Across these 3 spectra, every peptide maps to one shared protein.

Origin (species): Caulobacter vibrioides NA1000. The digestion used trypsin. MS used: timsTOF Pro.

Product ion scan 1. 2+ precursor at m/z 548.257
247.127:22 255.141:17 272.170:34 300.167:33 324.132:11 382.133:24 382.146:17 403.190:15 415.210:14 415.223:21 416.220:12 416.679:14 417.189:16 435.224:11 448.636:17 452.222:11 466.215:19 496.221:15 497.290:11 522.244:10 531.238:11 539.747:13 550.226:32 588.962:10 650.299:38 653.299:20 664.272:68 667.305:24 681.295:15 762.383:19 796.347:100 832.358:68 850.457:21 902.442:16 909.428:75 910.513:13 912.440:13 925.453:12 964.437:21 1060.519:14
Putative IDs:
- WLEDHPAVE: confident, 99%
Explained peaks:
796.35,y(7)
909.43,y(8)
300.17,b(2)
382.13,EDH internal
667.31,y(6)
247.13,y(2)
415.22,y(4)
653.30,a(5)
681.30,b(5)
539.75,prec-17^2

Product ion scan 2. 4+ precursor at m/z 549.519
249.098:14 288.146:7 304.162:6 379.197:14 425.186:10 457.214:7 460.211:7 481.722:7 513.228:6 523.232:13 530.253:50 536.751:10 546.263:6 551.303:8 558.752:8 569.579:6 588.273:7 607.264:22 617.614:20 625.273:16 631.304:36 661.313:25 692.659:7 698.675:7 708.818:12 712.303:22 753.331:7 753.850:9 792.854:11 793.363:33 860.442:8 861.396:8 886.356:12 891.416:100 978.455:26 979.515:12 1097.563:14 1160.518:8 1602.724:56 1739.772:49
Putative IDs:
- TLIQHPASMTHSPYTPEER: confident, 99%
Explained peaks:
891.42,y(7)
1602.72,y(14)
530.25,y(4)
1739.77,y(15)
631.30,y(5)
793.36,y(14)-17^2
978.46,y(8)
625.27,PASMTH internal
979.52,b(9)
708.82,y(12)-18^2
792.85,y(14)-18^2
861.40,y(15)-18^2
753.33,y(13)^2
698.68,y(18)^3
513.23,y(4)-17
304.16,y(2)

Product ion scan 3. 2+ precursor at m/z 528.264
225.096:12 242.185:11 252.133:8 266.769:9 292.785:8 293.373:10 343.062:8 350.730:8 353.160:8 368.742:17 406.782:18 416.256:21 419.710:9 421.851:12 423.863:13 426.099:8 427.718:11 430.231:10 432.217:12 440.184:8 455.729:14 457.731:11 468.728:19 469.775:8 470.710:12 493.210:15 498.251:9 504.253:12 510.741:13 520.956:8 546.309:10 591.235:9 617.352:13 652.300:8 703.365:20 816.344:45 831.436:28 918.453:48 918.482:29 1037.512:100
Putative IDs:
- HSQSAQ(+0.98)AVAR: confident, 98%
Explained peaks:
918.45,y(9)
416.26,y(4)
703.37,y(7)
493.21,b(5)-18
225.10,b(2)
440.18,b(4)

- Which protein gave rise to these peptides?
  L-methionine gamma-lyase (CCNA_03271, A0A0H3CCV9).

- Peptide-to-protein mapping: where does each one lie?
  HSQSAQAVAR (267-276), WLEDHPAVE (277-285), TLIQHPASMTHSPYTPEER (344-362).

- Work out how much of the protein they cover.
  38 out of 401 residues (9%).